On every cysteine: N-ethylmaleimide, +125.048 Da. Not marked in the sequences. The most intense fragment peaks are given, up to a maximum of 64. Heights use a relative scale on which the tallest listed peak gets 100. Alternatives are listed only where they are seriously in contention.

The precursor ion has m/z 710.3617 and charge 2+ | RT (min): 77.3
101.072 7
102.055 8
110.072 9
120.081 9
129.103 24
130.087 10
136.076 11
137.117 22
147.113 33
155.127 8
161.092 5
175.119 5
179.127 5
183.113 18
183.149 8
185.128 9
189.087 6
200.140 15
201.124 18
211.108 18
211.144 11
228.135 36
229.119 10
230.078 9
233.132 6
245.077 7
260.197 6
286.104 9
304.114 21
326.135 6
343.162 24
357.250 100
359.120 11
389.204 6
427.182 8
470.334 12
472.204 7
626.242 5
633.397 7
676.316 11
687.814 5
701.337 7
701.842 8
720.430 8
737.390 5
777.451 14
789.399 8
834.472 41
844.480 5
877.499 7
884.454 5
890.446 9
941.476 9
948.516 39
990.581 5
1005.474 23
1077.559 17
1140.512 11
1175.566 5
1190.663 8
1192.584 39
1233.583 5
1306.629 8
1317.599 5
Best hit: LNDENGGSYLPIK, probability 99%
Elemental formula: C62H98N16O22
Calculated mass: 1418.7042 Da
Error: +3.3 ppm
Share of listed intensity explained: 64%
Backbone bonds with an ion: 12 of 12
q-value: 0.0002
Protein match: Ethanolamine kinase (eas, P54352)
Protein positions: 173-185
Measured neutral mass: 1418.709 Da
Residues whose order the peaks leave open: none
Marked peaks:
Imm-E 102.055
y1-H2O 129.103
y1-NH3 130.087
Imm-Y 136.076
y1 147.113
internal LP-CO 183.149
a2 200.140
b2-NH3 211.108
internal LP 211.144
b2 228.135
internal ND 230.078
internal DE 245.077
y2 260.197
b3-NH3 326.135
b3 343.162
y3 357.250
internal NDE 359.120
y4 470.334
b4 472.204
b6-NH3 626.242
y5 633.397
prec-NH3^2 701.842
y6 720.430
y7 777.451
y8 834.472
y9 948.516
y10 1077.559
y11-NH3 1175.566
y11 1192.584
y12 1306.629

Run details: In terms of species, the sample is from Drosophila melanogaster. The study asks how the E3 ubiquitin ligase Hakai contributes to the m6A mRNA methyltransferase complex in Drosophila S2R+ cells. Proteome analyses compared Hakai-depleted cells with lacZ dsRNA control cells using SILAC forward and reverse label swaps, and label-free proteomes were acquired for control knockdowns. The sample: strain: S2R+; material: cells; silac mix: Hakai knockdown (heavy) vs lacZ control knockdown (light), forward. Digested with trypsin. Measured on Q Exactive Plus (HCD).